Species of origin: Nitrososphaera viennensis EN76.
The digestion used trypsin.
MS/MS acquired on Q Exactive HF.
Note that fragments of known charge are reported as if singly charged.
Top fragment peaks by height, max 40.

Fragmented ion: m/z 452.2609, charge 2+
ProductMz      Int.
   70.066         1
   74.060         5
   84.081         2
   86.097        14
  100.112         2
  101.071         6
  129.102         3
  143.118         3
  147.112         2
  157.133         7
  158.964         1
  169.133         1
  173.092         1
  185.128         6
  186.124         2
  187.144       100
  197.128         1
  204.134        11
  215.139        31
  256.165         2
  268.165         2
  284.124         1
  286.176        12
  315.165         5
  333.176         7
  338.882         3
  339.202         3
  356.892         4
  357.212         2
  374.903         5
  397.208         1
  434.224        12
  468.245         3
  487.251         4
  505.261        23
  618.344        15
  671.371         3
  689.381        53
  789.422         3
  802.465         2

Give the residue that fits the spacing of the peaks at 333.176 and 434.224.
The gap amounts to 101.048; the matching residue is threonine (T) at residue mass 101.048.

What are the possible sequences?
TLAIATEGK
Assignment confidence: 99%
Not ruled out: none found

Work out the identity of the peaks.
  74.06 a1
  84.08 imm. K-NH3
  86.10 imm. L/I
  129.10 y1-H2O
  147.11 y1
  157.13 int. LA-CO
  173.09 int. AT
  185.13 int. LA
  186.12 y2-H2O
  187.14 a2
  197.13 b2-H2O
  204.13 y2
  215.14 b2
  256.17 int. AIA
  268.17 b3-H2O
  286.18 b3
  315.17 y3-H2O
  333.18 y3
  357.21 int. AIAT
  434.22 y4
  487.25 y5-H2O
  505.26 y5
  618.34 y6
  671.37 y7-H2O
  689.38 y7
  802.47 y8

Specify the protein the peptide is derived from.
Putative sensor protein (NVIE_001930, A0A060HLB0), residues 48 to 56.

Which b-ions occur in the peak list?
b2 and b3.